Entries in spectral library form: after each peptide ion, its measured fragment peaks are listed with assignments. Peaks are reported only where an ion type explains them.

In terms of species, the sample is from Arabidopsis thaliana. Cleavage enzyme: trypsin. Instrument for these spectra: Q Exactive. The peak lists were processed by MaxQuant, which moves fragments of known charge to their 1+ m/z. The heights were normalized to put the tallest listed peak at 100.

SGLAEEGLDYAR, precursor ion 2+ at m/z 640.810
* 1023.469, 84% (y9)
* 952.434, 100% (y8)
* 823.392, 70% (y7)
* 694.348, 79% (y6)
* 637.326, 7% (y5)
* 524.244, 12% (y4)
* 409.217, 8% (y3)
* 329.180, 11% (b4)
* 258.143, 34% (b3)
* 175.118, 14% (y1)
* 136.075, 11% (Imm-Y)
Est. probability: 0.99

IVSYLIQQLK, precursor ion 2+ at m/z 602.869
* 1091.641, 9% (y9)
* 992.572, 100% (y8)
* 975.552, 2% (y8-NH3)
* 905.540, 13% (y7)
* 742.477, 21% (y6)
* 629.394, 26% (y5)
* 516.312, 16% (y4)
* 499.288, 7% (y4-NH3)
* 498.302, 3% (y4-H2O)
* 483.289, 1% (int(LIQQ))
* 477.268, 7% (int(SYLI))
* 463.251, 1% (b4)
* 388.253, 7% (y3)
* 370.206, 7% (int(IQQ))
* 364.184, 13% (int(SYL))
* 300.190, 5% (b3)
* 282.180, 3% (b3-H2O)
* 257.122, 3% (int(QQ))
* 251.101, 7% (int(SY))
* 242.148, 2% (int(IQ))
* 227.174, 11% (int(LI))
* 223.106, 8% (int(SY-CO))
* 213.158, 25% (b2)
* 199.179, 8% (int(LI-CO))
* 185.164, 51% (a2)
* 147.112, 8% (y1)
* 136.075, 7% (Imm-Y)
* 130.086, 3% (y1-NH3)
* 129.102, 6% (y1-H2O)
Est. probability: 0.99